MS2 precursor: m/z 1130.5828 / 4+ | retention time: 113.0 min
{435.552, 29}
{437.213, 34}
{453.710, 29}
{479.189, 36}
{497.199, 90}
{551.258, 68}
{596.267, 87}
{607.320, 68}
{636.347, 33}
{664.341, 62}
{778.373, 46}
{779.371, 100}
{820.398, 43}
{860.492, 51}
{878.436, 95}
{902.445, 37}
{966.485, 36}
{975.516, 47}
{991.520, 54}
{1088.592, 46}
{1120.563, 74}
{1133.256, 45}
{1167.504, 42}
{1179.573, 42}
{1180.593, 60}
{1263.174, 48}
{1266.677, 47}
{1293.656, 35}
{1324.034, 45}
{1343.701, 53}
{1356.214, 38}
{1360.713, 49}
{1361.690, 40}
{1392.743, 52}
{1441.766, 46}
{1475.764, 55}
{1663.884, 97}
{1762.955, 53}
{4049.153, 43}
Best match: not identified

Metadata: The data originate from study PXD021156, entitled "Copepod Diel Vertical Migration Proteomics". The sample under study is from Pleuromamma xiphias. The sample: material: whole body (single copepod); setting: open ocean, subtropical Atlantic, plankton tow. The protease here was trypsin. Mass spectrometer: Q Exactive. Fragmentation method: HCD.